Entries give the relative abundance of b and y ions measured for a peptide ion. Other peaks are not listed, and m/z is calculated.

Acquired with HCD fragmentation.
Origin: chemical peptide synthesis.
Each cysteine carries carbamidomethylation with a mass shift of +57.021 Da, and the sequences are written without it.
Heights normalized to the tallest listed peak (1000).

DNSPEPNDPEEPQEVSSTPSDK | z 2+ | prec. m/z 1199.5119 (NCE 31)
147.113;73 y(1)+,
230.077;146 b(2)+,
317.109;122 b(3)+,
446.225;951 y(4)+,
543.205;171 b(5)+,
547.272;171 y(5)+,
634.304;122 y(6)+,
640.257;73 b(6)+,
721.336;561 y(7)+,
765.352;73 y(14)++,
820.405;146 y(8)+,
928.413;561 y(17)++,
949.447;98 y(9)+,
1041.461;146 y(19)++,
1174.559;1000 y(11)+,
1303.601;195 y(12)+,
1432.644;73 y(13)+,
1529.697;756 y(14)+,
1644.724;146 y(15)+,
1855.819;171 y(17)+

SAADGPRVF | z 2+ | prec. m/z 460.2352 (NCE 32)
159.076;600 b(2)+,
166.086;50 y(1)+,
230.114;80 b(3)+,
288.169;10 y(5)++,
345.140;20 b(4)+,
421.256;10 y(3)+,
518.309;150 y(4)+,
575.330;1000 y(5)+,
655.316;20 b(7)+,
690.357;400 y(6)+,
761.394;590 y(7)+,
832.431;40 y(8)+

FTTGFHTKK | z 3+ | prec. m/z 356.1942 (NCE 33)
147.113;730 y(1)+,
249.123;140 b(2)+,
257.161;200 y(4)++,
275.208;520 y(2)+,
330.695;150 y(5)++,
359.206;340 y(6)++,
376.255;730 y(3)+,
409.730;460 y(7)++,
460.253;110 y(8)++,
513.314;710 y(4)+,
660.383;280 y(5)+,
717.404;1000 y(6)+,
818.452;270 y(7)+

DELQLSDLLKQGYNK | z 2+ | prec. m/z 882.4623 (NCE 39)
147.113;60 y(1)+,
245.077;1000 b(2)+,
261.156;130 y(2)+,
358.161;230 b(3)+,
424.219;40 y(3)+,
481.241;140 y(4)+,
486.219;70 b(4)+,
599.304;30 b(5)+,
609.299;150 y(5)+,
737.394;180 y(6)+,
850.478;70 y(7)+,
963.562;50 y(8)+,
1078.589;40 y(9)+,
1165.621;100 y(10)+,
1278.705;50 y(11)+

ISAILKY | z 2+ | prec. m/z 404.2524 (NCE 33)
182.081;100 y(1)+,
201.123;210 b(2)+,
272.160;1000 b(3)+,
310.176;870 y(2)+,
385.245;240 b(4)+,
423.260;350 y(3)+,
536.344;90 y(4)+,
607.381;170 y(5)+,
694.413;330 y(6)+

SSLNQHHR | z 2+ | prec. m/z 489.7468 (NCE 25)
175.071;158 b(2)+,
175.119;631 y(1)+,
312.178;895 y(2)+,
346.173;421 y(5)++,
402.198;158 b(4)+,
402.715;1000 y(6)++,
446.231;526 y(7)++,
449.237;526 y(3)+,
530.257;53 b(5)+,
577.295;421 y(4)+,
667.316;368 b(6)+,
691.338;737 y(5)+,
804.375;421 b(7)+

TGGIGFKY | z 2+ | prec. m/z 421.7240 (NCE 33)
159.076;870 b(2)+,
182.081;440 y(1)+,
216.098;800 b(3)+,
310.176;1000 y(2)+,
314.179;60 y(5)++,
329.182;30 b(4)+,
386.203;40 b(5)+,
457.245;140 y(3)+,
514.266;750 y(4)+,
627.350;120 y(5)+,
661.367;40 b(7)+,
684.372;370 y(6)+,
741.393;490 y(7)+

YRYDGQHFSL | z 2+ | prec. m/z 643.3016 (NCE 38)
110.071;800 imm H,
132.102;20 y(1)+,
219.134;70 y(2)+,
320.172;50 b(2)+,
460.704;130 b(7)++,
503.261;10 y(4)+,
534.238;20 b(8)++,
577.754;10 b(9)++,
598.262;210 b(4)+,
655.283;150 b(5)+,
783.342;1000 b(6)+,
920.401;150 b(7)+

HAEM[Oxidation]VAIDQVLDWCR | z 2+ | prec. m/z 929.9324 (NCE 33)
175.119;160 y(1)+,
209.103;1000 b(2)+,
335.150;80 y(2)+,
338.146;200 b(3)+,
485.181;170 b(4)+,
521.229;690 y(3)+,
584.250;210 b(5)+,
636.256;160 y(4)+,
655.287;200 b(6)+,
749.340;150 y(5)+,
768.371;90 b(7)+,
848.408;60 y(6)+,
883.398;70 b(8)+,
976.467;340 y(7)+,
1011.456;40 b(9)+,
1091.494;380 y(8)+,
1204.578;250 y(9)+,
1275.615;500 y(10)+,
1338.636;70 b(12)+,
1374.683;200 y(11)+,
1521.719;50 y(12)+,
1650.761;120 y(13)+,
1721.799;60 y(14)+

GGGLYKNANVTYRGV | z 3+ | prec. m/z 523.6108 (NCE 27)
115.050;50 b(2)+,
172.072;50 b(3)+,
247.640;20 y(4)++,
285.156;100 b(4)+,
298.164;110 y(5)++,
331.209;50 y(3)+,
347.698;30 y(6)++,
381.201;30 b(8)++,
438.222;80 b(9)++,
448.219;40 b(5)+,
487.756;60 b(10)++,
494.272;560 y(4)+,
538.280;30 b(11)++,
561.307;110 y(10)++,
576.314;20 b(6)+,
595.320;1000 y(5)+,
642.838;380 y(11)++,
690.357;70 b(7)+,
694.388;220 y(6)+,
699.380;30 y(12)++,
727.891;80 y(13)++,
761.394;130 b(8)+,
808.431;50 y(7)+,
875.437;210 b(9)+,
879.468;10 y(8)+,
974.505;20 b(10)+,
993.511;40 y(9)+

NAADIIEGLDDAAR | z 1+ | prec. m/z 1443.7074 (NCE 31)
175.119;270 y(1)+,
186.087;30 b(2)+,
246.156;50 y(2)+,
317.193;1000 y(3)+,
372.151;190 b(4)+,
432.220;800 y(4)+,
485.235;130 b(5)+,
547.247;70 y(5)+,
598.320;40 b(6)+,
717.353;600 y(7)+,
727.362;50 b(7)+,
784.384;40 b(8)+,
846.395;40 y(8)+,
959.479;60 y(9)+,
1072.563;920 y(10)+,
1187.590;40 y(11)+,
1258.627;50 y(12)+